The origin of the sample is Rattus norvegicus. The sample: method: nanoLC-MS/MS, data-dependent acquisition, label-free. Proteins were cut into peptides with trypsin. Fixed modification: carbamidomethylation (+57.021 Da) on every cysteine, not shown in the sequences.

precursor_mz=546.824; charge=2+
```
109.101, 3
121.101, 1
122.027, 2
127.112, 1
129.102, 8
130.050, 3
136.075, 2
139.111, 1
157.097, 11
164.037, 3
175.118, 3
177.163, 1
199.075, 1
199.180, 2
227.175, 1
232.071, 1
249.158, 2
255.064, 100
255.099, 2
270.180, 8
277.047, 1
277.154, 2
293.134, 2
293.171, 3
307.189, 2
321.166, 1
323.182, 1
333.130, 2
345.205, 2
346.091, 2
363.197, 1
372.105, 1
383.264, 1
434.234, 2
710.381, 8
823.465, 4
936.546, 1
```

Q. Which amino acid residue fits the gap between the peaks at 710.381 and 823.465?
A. Observed difference: 113.084. Matching residue: leucine or isoleucine (L/I). Residue mass: 113.084.

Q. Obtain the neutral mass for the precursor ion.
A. First m/z − 1.00728, then × 2: 1091.633 Da.

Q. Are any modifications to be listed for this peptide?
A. Reportable modification: yes; carbamylation on the N-terminus.

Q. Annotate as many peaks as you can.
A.
175.118: y1 +R
363.197: y3 +ST
434.234: y4 +A
710.381: y6 +YL
823.465: y7 +I
936.546: y8 +L
157.097: b1 +(+43.01)-L
270.180: b2 +L
383.264: b3 +I
129.102: a1
136.075: immonium Y

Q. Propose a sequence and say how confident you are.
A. {"(+43.01)-LLIYLASTR": 0.90}

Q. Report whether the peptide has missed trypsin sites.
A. Zero missed sites.